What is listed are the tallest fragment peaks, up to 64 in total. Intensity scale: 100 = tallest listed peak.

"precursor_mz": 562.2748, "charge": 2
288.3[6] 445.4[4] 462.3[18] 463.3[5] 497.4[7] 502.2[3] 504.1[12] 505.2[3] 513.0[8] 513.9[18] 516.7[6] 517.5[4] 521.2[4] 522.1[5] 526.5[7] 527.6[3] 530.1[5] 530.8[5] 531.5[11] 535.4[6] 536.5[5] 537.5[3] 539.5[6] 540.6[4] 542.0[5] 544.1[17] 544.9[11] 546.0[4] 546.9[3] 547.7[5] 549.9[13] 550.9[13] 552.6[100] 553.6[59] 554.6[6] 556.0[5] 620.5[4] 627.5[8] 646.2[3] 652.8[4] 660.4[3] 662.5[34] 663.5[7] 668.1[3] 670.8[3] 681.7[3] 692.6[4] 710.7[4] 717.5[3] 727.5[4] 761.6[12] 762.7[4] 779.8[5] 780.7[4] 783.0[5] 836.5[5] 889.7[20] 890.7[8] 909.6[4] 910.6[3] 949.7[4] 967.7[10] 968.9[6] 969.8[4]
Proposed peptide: SM(ox)QVSATDIR
Chance of being right: 0.99
Close rivals: nothing close
Modifications: oxidation on M2 | Molecular formula: C44H78N14O18S | Calculated mass: 1122.5339 Da | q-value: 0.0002 | Measured neutral mass: 1122.535 Da | Order not fixed by the main ion series: S1-M2, S5-A6, T7-D8
Peak identities: 462.3 b4; 463.3 b4 M+1; 531.5 b5-H2O; 620.5 b6; 662.5 y6; 663.5 y6 M+1; 761.6 y7; 762.7 y7 M+1; 836.5 b8; 889.7 y8; 890.7 y8 M+1; 949.7 b9

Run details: The material is from Selaginella moellendorffii. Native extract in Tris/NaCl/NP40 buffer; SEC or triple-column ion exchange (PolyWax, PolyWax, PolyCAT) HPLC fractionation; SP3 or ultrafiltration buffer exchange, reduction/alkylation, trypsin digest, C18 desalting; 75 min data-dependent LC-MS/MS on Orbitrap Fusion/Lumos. Sample conditions: run type: fraction series; material: green tissue; extract: native protein extract, size exclusion chromatography; fraction: SEC fraction 03. Digestion: trypsin. Mass spectrometer used: Orbitrap Fusion Lumos. The fragment scans are low resolution (about ±0.5 m/z).